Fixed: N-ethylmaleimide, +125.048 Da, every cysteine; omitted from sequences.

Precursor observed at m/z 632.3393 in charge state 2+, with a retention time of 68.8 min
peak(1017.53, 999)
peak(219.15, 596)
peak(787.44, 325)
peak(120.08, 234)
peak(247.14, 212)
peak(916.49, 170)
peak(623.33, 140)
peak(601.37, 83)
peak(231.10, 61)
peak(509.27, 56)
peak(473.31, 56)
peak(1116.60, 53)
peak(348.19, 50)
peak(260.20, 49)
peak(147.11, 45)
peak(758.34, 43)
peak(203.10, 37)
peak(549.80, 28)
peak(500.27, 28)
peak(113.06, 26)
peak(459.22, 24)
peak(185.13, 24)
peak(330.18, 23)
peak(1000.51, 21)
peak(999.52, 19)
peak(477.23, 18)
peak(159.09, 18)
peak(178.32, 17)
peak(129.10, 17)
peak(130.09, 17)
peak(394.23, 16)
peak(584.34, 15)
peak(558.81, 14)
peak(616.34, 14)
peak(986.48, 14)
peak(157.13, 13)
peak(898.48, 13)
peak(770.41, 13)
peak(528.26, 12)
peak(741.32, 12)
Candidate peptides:
#1 FVTEWQNVLK [very high]
Elemental formula: C60H90N14O16; Calculated mass: 1262.6659 Da; Explained intensity: 96%; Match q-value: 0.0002; Measured neutral mass: 1262.664 Da; Order not shown by the fragments: N7-V8
Peak annotations:
peak(1017.53, 999) y8
peak(219.15, 596) a2
peak(787.44, 325) y6
peak(120.08, 234) immonium F
peak(247.14, 212) b2
peak(916.49, 170) y7
peak(623.33, 140) prec-H2O(2+)
peak(601.37, 83) y5
peak(231.10, 61) internal-TE
peak(509.27, 56) y8(2+)
peak(473.31, 56) y4
peak(1116.60, 53) y9
peak(348.19, 50) b3
peak(260.20, 49) y2
peak(147.11, 45) y1
peak(758.34, 43) none
peak(203.10, 37) internal-TE-CO
peak(549.80, 28) y9-H2O(2+)
peak(500.27, 28) y8-H2O(2+)
peak(113.06, 26) none
peak(459.22, 24) b4-H2O
peak(185.13, 24) none
peak(330.18, 23) b3-H2O
peak(1000.51, 21) y8-NH3
peak(999.52, 19) y8-H2O
peak(477.23, 18) b4
peak(159.09, 18) immonium W
peak(178.32, 17) none
peak(129.10, 17) y1-H2O
peak(130.09, 17) y1-NH3
peak(394.23, 16) y6(2+)
peak(584.34, 15) y5-NH3
peak(558.81, 14) y9(2+)
peak(616.34, 14) none
peak(986.48, 14) b8-H2O
peak(157.13, 13) none
peak(898.48, 13) y7-H2O
peak(770.41, 13) none
peak(528.26, 12) internal-WQNV
peak(741.32, 12) none

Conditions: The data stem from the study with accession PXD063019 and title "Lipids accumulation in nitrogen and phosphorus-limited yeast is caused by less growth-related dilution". Species in the dataset: Yarrowia lipolytica and Rhodotorula toruloides. Conditions of this sample: strain: IFO0880; material: cells; method: label-free data-dependent acquisition, Orbitrap Fusion Lumos. Proteins were proteolysed with trypsin. Fragmentation = HCD.